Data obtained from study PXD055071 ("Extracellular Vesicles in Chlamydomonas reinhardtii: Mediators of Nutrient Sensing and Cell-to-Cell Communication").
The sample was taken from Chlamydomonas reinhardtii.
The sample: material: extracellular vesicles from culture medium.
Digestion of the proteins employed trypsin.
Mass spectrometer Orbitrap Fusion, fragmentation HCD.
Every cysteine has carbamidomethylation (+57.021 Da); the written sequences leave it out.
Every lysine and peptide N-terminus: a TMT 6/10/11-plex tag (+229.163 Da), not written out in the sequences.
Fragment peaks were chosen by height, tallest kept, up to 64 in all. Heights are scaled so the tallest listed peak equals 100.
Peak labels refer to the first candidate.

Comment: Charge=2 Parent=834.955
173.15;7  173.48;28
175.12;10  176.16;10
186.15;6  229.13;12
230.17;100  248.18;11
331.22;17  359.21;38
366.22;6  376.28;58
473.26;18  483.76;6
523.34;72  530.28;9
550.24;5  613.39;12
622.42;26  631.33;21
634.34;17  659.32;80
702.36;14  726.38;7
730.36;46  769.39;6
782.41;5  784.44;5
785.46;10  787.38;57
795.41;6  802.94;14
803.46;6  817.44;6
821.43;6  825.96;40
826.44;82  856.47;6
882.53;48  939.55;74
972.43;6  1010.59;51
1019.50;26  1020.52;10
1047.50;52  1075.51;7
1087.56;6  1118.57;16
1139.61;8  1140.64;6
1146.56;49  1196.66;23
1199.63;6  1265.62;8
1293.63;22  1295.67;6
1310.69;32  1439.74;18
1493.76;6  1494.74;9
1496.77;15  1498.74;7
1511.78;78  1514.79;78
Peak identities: 376.28 (y1) | 523.34 (y2) | 622.42 (y3) | 785.46 (y4) | 882.53 (y5) | 939.55 (y6) | 1010.59 (y7) | 1139.61 (y8) | 1196.66 (y9) | 1310.69 (y10) | 359.21 (b1) | 473.26 (b2) | 530.28 (b3) | 659.32 (b4) | 730.36 (b5) | 787.38 (b6) | 1047.50 (b8) | 1146.56 (b9) | 1293.63 (b10) | 331.22 (a1) | 631.33 (a4) | 702.36 (a5) | 1019.50 (a8) | 1118.57 (a9) | 825.96 (precursor-H2O 2+) | 826.44 (precursor-NH3 2+) | 230.17 (whole tag)
Peptide: ENGEAGPYVFK
Match confidence: secure, 99%
Not ruled out: nothing close
Calculated monoisotopic mass: 1667.8925 Da
Backbone bonds with an ion: 10 of 10
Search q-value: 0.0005
Protein's organism: Chlamydomonas reinhardtii
Stretches of unproven order: none